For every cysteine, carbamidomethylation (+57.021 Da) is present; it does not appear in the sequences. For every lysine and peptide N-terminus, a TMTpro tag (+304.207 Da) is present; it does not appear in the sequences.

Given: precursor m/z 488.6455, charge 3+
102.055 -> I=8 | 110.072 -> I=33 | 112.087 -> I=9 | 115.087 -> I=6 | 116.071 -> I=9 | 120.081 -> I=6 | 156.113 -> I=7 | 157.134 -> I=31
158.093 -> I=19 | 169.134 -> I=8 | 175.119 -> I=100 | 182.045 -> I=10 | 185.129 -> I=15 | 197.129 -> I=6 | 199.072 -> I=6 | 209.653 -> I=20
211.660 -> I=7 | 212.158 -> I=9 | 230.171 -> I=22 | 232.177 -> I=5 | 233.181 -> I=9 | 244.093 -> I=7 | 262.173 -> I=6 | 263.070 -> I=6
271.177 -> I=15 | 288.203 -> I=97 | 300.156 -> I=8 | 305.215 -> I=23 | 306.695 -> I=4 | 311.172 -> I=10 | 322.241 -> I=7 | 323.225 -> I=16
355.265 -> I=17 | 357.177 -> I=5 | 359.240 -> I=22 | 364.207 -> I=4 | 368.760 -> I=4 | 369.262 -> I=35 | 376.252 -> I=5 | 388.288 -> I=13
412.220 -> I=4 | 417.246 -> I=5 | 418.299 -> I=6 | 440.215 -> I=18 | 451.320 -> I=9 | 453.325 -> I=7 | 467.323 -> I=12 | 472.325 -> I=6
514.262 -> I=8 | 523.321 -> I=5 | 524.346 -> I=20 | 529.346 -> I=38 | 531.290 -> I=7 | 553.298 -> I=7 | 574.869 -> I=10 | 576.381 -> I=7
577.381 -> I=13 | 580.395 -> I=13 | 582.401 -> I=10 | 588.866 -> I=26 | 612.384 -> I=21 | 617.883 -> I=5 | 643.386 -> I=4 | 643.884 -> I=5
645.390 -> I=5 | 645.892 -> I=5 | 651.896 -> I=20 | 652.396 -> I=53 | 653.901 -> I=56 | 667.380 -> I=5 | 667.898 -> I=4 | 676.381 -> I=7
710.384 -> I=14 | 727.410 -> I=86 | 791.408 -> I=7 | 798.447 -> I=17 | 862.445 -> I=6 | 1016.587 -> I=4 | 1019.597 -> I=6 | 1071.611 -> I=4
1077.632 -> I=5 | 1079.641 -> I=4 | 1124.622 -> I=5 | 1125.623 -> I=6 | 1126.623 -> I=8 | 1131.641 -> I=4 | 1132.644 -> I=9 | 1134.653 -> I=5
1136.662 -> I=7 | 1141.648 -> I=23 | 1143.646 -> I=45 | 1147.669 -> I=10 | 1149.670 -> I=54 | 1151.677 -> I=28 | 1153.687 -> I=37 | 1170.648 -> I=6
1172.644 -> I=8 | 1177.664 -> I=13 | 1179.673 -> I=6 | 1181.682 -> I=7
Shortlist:
1. KPVNELR 98%
Mods: only the fixed ones
Chemical formula: C53[13C]14H116N14[15N]4O17
Organism: Homo sapiens
Neutral mass: 1462.915 Da
Order not fixed by the main ion series: P2-V3
Peak labels: 175.119 [y1] | 288.203 [y2] | 727.410 [y6] | 369.262 [b1(2+)] | 588.866 [b5(2+)] | 305.215 [cleaved tag] | 524.346 [b4(2+)] | 158.093 [y1-17] | 440.215 [internal PVNE] | 271.177 [y2-17] | 710.384 [y6-17] | 467.323 [b3(2+)] | 311.172 [internal PVN] | 112.087 [imm R-17] | 102.055 [imm E] | 514.262 [y4-17] | 553.298 [internal PVNEL] | 531.290 [y4] | 357.177 [internal NEL] | 417.246 [y3] | 364.207 [y6(2+)]

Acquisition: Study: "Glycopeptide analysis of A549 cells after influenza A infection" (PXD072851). Recorded for this sample: organism: Homo sapiens; influenza A virus; strain: A549; material: cells; fraction: F14. The digest was prepared with trypsin. Fragmented using HCD.